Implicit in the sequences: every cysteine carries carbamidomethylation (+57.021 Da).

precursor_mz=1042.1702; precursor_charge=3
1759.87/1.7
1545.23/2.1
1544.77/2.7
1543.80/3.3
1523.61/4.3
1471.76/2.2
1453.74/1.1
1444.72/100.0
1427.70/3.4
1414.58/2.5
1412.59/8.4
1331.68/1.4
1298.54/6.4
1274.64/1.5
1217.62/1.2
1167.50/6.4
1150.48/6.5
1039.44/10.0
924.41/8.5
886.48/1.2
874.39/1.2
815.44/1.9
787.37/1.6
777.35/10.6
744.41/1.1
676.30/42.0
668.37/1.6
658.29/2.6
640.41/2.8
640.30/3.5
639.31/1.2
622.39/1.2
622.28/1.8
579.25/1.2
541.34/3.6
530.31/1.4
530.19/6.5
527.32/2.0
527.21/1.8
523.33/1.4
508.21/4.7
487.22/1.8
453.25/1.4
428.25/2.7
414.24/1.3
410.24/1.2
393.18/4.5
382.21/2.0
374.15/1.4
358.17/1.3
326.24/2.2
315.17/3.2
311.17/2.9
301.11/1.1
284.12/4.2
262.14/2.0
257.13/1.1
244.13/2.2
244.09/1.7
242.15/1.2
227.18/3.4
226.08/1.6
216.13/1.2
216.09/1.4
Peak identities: y2 (262.14), y3 (393.18), y4 (508.21), y5 (579.25), y6 (676.30), y7 (777.35), y8 (924.41), y9 (1039.44), y10 (1167.50), y11 (1298.54), y12 (1412.59), b3 (244.13), b4 (358.17), b5 (487.22), b15 (1471.76), y6-H2O (658.29), y10-NH3 (1150.48), y13-NH3 (1523.61), b6-NH3 (527.21), b7-H2O (639.31), b7-NH3 (640.30), b8-NH3 (787.37), b9-NH3 (874.39), b15-H2O (1453.74), a3 (216.13), internal NE-H2O (226.08), internal LQ (242.15), internal NE (244.09), internal AAN (257.13), internal PAD (284.12), internal NEG (301.11), internal PVN (311.17), internal QNM (374.15), internal PVNA (382.21), internal PVNAA (453.25), internal PADMD (530.19)
Match: TAANEGLFSKPVNAALQNMQDFTPADMDK
How sure: fairly high, 90%
Alternative assignments: nothing close
Modifications: none; Formula: C134H210N36O46S2; Protein: Hexokinase (FUT82_04650, A0A0B7GQK8); Order not fixed by the main ion series: T1-A3, G6-A15, L16-Q17, D28-K29
Likely co-fragmented peptide: ILVSQVPGGM(+15.99)LSNLENQLR [z=2] - b2 (227.18), b3 (326.24), y4 (530.31), b5 (541.34), b6 (640.41), y7 (886.48), y13 (1444.72)

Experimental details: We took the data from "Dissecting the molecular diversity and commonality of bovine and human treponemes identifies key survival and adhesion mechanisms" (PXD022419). Recorded for this sample: organism: Treponema phagedenis; material: cell pellet. Protease: trypsin. Spectra from Q Exactive.